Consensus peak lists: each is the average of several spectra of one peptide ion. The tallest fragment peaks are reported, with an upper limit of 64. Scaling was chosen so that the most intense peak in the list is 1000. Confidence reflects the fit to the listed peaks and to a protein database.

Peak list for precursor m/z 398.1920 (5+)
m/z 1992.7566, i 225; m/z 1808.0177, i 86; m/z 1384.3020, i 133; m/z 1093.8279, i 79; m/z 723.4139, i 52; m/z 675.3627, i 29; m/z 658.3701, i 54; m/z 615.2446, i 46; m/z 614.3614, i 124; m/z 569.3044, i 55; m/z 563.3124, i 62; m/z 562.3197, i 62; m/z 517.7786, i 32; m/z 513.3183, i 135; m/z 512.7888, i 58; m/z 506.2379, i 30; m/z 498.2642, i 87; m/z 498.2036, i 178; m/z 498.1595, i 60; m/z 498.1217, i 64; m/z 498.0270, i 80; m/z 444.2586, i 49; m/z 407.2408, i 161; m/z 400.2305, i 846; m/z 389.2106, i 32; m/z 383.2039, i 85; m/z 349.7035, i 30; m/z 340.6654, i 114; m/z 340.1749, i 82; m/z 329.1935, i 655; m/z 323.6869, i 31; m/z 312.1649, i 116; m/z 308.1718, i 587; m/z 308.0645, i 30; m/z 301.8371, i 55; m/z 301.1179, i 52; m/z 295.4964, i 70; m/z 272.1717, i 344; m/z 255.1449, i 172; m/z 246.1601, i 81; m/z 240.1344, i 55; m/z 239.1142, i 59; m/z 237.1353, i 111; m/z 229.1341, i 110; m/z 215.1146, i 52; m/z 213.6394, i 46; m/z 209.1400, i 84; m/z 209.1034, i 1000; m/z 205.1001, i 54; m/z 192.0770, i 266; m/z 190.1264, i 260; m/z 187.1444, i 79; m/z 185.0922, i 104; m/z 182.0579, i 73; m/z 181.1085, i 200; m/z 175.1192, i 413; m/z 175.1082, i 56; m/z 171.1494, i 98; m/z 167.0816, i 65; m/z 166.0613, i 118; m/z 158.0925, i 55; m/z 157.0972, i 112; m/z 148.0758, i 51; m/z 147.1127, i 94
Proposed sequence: HAH(ph)VVT(ph)TTTHKTLAGPR - outside chance; or HAH(ph)VVTT(ph)TTHKTLAGPR - outside chance; or HAH(ph)VVTTTT(ph)HKTLAGPR - outside chance; or HAH(ph)VVTTT(ph)THKTLAGPR - outside chance
Protein match: Serine hydroxymethyltransferase (glyA, P0A825)
Peak identities for the leading candidate:
158.0925 y1-NH3
175.1192 y1
181.1085 a2
209.1034 b2
239.1142 int TH
255.1449 y2-NH3
272.1717 y2
312.1649 y3-NH3
329.1935 y3
383.2039 y4-NH3
400.2305 y4
513.3183 y5
614.3614 y6

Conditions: This one is from Escherichia coli. Frag. method: HCD.